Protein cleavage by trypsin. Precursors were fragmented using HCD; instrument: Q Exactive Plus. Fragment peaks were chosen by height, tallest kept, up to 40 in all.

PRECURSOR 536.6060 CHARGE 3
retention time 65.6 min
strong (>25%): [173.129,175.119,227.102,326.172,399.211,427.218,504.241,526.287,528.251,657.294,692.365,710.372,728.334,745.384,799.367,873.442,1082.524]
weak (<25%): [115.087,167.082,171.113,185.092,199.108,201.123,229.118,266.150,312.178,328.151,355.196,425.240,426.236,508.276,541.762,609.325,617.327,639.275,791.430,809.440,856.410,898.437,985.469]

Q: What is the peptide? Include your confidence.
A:
- TPEVVPSVAAEESHR, firm, 99%

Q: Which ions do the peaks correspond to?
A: 175.119 = y1+; 312.178 = y2+; 399.211 = y3+; 528.251 = y4+; 657.294 = y5+; 728.334 = y6+; 799.367 = y7+; 898.437 = y8+; 985.469 = y9+; 1082.524 = y10+; 541.762 = y10++; 199.108 = b2+; 328.151 = b3+; 427.218 = b4+; 526.287 = b5+; 710.372 = b7+; 809.440 = b8+; 508.276 = b5-H2O+; 692.365 = b7-H2O+; 791.430 = b8-H2O+; 171.113 = a2+; 167.082 = internal-PS-H2O; 185.092 = internal-PS; 227.102 = internal-PE; 229.118 = internal-EV; 326.172 = internal-PEV; 355.196 = internal-PSVA; 425.240 = internal-PEVV; 426.236 = internal-PSVAA; 609.325 = internal-PEVVPS
Looks chimeric with: SLQQLAEER, 2+, precursor 537.28. Ions: 201.123 = b2+; 504.241 = y4+; 617.327 = y5+; 745.384 = y6+; 873.442 = y7+